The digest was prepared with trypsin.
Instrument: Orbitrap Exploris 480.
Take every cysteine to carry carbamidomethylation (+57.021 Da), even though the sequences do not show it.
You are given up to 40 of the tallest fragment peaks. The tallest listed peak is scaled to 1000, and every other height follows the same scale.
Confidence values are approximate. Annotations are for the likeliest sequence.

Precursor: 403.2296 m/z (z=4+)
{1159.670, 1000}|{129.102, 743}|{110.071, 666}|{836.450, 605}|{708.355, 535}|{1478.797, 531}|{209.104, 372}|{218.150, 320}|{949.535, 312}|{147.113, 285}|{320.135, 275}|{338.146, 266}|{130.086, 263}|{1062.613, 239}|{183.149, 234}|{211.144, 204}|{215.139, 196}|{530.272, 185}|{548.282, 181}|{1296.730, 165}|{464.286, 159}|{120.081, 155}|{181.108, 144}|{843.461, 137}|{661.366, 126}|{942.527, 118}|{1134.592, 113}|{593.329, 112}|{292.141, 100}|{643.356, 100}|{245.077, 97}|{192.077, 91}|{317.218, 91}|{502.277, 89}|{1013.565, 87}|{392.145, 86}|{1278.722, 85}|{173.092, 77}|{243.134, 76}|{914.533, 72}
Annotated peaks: 1159.670 y10; 129.102 y1-18; 110.071 Imm-H; 836.450 y7; 708.355 y6; 1478.797 y13-18; 209.104 internal AH; 218.150 y2; 949.535 y8; 147.113 y1; 320.135 internal EAH-18; 338.146 internal EAH; 130.086 y1-17; 1062.613 y9; 183.149 internal PL-28; 211.144 internal PL; 215.139 a2; 530.272 b5-18; 548.282 b5; 1296.730 y11; 464.286 y4; 120.081 Imm-F; 181.108 internal AH-28; 661.366 b6; 593.329 y5; 643.356 b6-18; 245.077 internal DE; 317.218 y3; 392.145 internal DEF; 1278.722 y11-18; 243.134 b2
Leading candidate: LEAHPLIKDEFVAK (almost certain, 99%)
Share of listed intensity explained: 91%
Bond coverage: 12 of 13
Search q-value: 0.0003